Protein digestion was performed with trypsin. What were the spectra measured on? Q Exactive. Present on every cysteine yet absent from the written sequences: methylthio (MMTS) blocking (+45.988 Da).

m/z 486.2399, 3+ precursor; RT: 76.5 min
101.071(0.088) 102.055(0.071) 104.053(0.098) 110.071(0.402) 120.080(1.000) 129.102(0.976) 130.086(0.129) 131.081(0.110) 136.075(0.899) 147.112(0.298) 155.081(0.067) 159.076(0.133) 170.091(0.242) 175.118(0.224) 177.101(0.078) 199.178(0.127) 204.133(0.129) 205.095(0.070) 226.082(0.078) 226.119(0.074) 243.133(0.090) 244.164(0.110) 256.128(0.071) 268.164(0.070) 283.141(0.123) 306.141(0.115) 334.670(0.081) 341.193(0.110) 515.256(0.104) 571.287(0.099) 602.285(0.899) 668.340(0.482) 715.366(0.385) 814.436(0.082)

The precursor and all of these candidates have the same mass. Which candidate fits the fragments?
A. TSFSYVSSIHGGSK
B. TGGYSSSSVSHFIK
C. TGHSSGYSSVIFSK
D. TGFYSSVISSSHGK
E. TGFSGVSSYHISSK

TGFYSSVISSSHGK, listed as D. Matched b and y ion counts: 1 for A, 3 for B, 2 for C, 9 for D and 3 for E.

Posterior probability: 0.99
Fragment annotation: 147.112: y1 +K, 204.133: y2 +G, 341.193: y3 +H, 515.256: y5 +SS, 602.285: y6 +S, 715.366: y7 +I, 814.436: y8 +V, 159.076: b2 +TG, 306.141: b3 +F, 129.102: y1-H2O, 130.086: y1-NH3, 131.081: a2, 177.101: internal GF-CO, 205.095: internal GF, 110.071: imm. H, 120.080: imm. F, 136.075: imm. Y